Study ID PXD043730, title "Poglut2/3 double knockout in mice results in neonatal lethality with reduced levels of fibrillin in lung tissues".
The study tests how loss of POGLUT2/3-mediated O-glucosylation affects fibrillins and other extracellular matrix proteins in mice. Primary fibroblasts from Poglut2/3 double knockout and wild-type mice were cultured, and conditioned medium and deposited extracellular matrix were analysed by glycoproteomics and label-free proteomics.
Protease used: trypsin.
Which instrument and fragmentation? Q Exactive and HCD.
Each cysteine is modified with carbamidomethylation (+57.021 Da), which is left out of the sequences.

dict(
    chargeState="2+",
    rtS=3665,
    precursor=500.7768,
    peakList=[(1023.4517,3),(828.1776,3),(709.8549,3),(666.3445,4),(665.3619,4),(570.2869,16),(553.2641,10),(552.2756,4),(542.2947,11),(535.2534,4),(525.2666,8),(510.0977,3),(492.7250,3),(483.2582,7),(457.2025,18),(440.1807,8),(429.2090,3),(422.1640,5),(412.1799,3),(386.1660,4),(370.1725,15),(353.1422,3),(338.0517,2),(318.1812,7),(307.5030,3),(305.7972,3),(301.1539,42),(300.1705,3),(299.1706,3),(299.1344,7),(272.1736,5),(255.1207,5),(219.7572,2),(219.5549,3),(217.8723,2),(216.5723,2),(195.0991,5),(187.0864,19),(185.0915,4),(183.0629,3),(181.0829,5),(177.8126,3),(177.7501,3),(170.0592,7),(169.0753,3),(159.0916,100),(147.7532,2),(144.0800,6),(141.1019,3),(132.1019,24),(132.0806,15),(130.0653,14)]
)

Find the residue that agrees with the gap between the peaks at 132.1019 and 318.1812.
Gap of 186.0793 observed, consistent with residue mass 186.0793 for tryptophan (W).

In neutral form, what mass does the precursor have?
The expression (m/z − 1.00728) × 2 evaluates to 999.539 Da.

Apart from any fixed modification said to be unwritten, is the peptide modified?
Negative.

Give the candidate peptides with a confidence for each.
{"SPSNAILWL": 0.99}

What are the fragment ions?
imm. W at 159.0916, y1 at 132.1019, b5 at 457.2025, b6 at 570.2869, internal PSNA at 370.1725, a6 at 542.2947, b6-NH3 at 553.2641, b5-NH3 at 440.1807, internal PSN at 299.1344, y2 at 318.1812, internal PSNAI at 483.2582, b7-H2O at 665.3619, b6-H2O at 552.2756, b4 at 386.1660, b7-NH3 at 666.3445, b2 at 185.0915, y2-H2O at 300.1705, a5 at 429.2090, internal NAI at 299.1706